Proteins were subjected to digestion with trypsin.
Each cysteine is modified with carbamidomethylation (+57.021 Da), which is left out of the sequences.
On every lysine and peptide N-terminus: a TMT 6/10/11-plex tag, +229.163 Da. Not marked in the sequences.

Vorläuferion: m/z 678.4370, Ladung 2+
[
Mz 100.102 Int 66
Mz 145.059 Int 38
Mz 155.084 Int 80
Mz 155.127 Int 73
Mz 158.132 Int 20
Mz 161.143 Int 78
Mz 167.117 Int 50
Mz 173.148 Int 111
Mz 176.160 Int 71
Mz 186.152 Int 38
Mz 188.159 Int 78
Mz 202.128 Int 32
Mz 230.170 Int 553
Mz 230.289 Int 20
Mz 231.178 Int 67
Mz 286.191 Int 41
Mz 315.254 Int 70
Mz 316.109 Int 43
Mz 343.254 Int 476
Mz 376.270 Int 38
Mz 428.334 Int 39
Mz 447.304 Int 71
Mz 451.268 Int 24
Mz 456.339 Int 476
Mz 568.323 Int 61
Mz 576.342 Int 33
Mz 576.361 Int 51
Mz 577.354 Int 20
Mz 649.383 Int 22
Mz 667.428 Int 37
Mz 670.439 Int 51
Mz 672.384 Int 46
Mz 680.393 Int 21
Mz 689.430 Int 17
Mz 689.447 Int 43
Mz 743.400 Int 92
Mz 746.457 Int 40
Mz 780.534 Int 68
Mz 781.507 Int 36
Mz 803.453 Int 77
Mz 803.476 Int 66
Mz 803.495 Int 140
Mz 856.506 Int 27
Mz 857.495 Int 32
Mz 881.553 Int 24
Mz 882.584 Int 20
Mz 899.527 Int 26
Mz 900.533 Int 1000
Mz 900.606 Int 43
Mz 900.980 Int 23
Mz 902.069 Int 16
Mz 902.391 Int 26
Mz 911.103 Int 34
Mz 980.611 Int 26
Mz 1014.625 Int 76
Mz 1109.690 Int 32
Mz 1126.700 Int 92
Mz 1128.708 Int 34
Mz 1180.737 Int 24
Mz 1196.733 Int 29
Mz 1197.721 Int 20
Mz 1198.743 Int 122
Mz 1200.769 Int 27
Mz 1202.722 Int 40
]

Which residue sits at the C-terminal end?
The residue is lysine (K).

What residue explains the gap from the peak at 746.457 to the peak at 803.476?
The gap amounts to 57.019; the matching residue is glycine (G) at residue mass 57.021.

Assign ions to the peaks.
[(230.170, "whole tag"), (315.254, "a1"), (343.254, "b1"), (376.270, "y1"), (447.304, "y2"), (456.339, "b2"), (576.361, "y3"), (667.428, "b5"), (689.447, "y4"), (746.457, "y5"), (803.476, "y6"), (900.533, "y7"), (980.611, "b8")]

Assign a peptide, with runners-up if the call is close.
* LLPGGLEAK 0.99

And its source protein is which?
Uncharacterized protein (HaLaN_23241, A0A6A0A4A7, Haematococcus lacustris), residues 6 to 14.

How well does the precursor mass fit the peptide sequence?
The calculated value is m/z 678.4368, and the resulting error is +0.3 ppm.